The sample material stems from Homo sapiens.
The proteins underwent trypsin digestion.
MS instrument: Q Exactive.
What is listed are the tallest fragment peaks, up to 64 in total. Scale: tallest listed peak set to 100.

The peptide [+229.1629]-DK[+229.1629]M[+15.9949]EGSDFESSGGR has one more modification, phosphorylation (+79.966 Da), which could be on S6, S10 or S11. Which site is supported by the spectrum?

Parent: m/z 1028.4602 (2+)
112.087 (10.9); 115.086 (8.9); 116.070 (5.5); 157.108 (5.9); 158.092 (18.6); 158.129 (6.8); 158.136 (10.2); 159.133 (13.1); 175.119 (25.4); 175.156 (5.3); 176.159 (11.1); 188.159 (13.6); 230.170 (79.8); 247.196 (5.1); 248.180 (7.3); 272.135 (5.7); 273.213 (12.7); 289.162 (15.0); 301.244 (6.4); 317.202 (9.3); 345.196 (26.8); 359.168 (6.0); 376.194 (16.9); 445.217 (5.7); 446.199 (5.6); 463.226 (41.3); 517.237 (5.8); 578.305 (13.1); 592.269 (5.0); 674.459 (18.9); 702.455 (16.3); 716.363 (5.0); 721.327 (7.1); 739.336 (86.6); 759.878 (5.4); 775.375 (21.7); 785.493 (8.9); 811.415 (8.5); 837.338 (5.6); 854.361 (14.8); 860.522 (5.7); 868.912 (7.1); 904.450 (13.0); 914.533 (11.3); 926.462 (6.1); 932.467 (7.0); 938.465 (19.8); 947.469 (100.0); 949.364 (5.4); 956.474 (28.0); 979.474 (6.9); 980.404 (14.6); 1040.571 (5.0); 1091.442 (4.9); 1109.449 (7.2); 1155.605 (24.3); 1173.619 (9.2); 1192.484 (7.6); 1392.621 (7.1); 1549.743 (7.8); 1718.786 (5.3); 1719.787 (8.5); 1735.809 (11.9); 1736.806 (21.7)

The fragment evidence, y5 at 463.226, y7 at 739.336 and y8 at 854.361, agrees with S6 but not with S10. Putting the modification on S6 matches y4 at 376.194, y5 at 463.226 and y7 at 739.336; putting it on S11 does not. The location is S6: [+229.1629]-DK[+229.1629]M[+15.9949]EGS[+79.9663]DFESSGGR.

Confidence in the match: near certain
Annotated peaks: y1 175.119, y3 289.162, y4 376.194, y5 463.226, y6 592.269, y7 739.336, y8 854.361, b1 345.196, b2 702.455, y1-H2O 157.108, y1-NH3 158.092, y3-NH3 272.135, y4-NH3 359.168, y5-H2O 445.217, y5-NH3 446.199, y7-H2O 721.327, y8-NH3 837.338, y10-H3PO4 980.404, y11-H3PO4 1109.449, b3-CH4SO 785.493, b4-CH4SO 914.533, a1 317.202, a2 674.459, p-H3PO4++ 979.474, immonium R-NH3 112.087, cleaved tag 230.170